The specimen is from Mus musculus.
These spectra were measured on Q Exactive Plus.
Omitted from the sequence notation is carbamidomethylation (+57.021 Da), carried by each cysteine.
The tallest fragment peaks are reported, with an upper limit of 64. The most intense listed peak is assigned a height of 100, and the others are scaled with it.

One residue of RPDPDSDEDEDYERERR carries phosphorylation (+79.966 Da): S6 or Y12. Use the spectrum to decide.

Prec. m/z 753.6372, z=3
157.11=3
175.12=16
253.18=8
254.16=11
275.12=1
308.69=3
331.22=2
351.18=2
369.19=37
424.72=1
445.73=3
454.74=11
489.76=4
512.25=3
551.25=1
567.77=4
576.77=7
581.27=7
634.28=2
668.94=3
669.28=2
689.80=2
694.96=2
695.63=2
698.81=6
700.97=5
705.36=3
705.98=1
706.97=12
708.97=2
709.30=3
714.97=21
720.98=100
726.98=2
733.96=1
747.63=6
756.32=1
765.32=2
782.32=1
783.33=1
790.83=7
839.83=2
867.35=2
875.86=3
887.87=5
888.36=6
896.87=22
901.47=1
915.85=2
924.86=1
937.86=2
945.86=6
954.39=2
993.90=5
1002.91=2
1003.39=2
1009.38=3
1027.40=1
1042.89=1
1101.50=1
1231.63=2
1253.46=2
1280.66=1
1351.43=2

Ion(s) y6 2+ at 454.74, y8 2+ at 576.77 and y10 2+ at 698.81: match for S6, no match for Y12. The residue carrying it is S6: RPDPDS(ph)DEDEDYERERR.

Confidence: 99%
Annotation:
| m/z | ion |
|---|---|
| 720.98 | parent-H3PO4 3+ |
| 369.19 | b3 |
| 896.87 | y14-H3PO4 2+ |
| 175.12 | y1 |
| 254.16 | b2 |
| 454.74 | y6 2+ |
| 581.27 | b5 |
| 790.83 | y12-H3PO4 2+ |
| 576.77 | y8 2+ |
| 945.86 | y14 2+ |
| 698.81 | y10 2+ |
| 747.63 | parent-H2O 3+ |
| 993.90 | b16-H3PO4 2+ |
| 567.77 | y8-H2O 2+ |
| 157.11 | y1-H2O |
| 445.73 | y6-H2O 2+ |
| 512.25 | y7 2+ |
| 308.69 | y4 2+ |
| 1009.38 | b9-H3PO4 |
| 331.22 | y2 |
| 765.32 | b7-H3PO4 |
| 689.80 | y10-H2O 2+ |
| 1253.46 | b11-H3PO4 |
| 634.28 | y9 2+ |
| 839.83 | y12 2+ |
| 954.39 | y15-H3PO4 2+ |
| 351.18 | b3-H2O |
| 1351.43 | b11 |
| 1002.91 | y16-H3PO4 2+ |
| 915.85 | b15-H3PO4 2+ |
| 1042.89 | b16 2+ |
| 756.32 | y11 2+ |